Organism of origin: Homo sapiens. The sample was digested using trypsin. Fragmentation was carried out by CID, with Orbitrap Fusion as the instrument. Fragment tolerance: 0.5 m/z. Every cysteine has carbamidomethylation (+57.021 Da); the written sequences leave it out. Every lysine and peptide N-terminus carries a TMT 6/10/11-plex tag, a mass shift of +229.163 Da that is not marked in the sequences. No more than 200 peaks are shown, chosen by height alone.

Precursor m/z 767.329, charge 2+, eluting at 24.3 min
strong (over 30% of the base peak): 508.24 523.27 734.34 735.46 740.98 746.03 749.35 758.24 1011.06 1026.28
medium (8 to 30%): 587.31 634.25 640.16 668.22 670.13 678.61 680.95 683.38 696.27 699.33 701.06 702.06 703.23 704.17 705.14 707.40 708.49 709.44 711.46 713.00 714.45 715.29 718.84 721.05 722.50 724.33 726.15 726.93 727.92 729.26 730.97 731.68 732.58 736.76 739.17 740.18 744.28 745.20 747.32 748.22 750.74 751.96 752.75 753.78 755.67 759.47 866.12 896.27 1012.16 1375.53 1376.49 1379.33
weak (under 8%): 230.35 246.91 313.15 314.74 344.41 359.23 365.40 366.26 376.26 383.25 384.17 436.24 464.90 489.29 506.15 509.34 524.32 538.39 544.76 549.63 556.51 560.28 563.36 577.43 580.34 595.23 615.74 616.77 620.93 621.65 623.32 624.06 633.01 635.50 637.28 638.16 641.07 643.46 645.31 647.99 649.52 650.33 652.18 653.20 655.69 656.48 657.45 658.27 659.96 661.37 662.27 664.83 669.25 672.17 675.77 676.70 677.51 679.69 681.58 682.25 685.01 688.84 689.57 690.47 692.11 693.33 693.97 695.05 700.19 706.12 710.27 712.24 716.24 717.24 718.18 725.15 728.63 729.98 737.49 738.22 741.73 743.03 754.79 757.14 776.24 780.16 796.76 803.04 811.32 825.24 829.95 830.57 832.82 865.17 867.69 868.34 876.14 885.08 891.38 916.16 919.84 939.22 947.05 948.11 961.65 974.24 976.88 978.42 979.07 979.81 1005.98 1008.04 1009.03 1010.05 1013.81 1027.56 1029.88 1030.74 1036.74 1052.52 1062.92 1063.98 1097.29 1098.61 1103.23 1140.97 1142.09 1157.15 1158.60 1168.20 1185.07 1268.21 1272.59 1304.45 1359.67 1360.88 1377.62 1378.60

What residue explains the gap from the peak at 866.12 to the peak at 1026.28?
Spacing 160.16 -> cysteine (C) with carbamidomethylation, residue mass 160.03.

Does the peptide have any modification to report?
No, none to report.

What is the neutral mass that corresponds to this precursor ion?
Using (m/z − 1.00728) × 2, the mass is 1532.643 Da.

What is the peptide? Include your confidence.
* YDCPMDSSSSR [almost certain, 99%]

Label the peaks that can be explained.
436.24 y4+; 508.24 b2+; 509.34 b2+ M+1; 523.27 y5+; 524.32 y5+ M+1; 640.16 a3+; 668.22 b3+; 669.25 b3+ M+1; 747.32 b4-H2O+; 758.24 prec-H2O++; 866.12 y8+; 896.27 b5+; 1026.28 y9+; 1272.59 b9+

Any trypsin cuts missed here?
No missed cleavages.

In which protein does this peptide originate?
Phosphatidylinositol 4-kinase type 2-alpha (PI4K2A, Q9BTU6), residues 318 to 328.

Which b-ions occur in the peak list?
b2, b3, b5 and b9.

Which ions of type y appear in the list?
y4, y5, y8 and y9.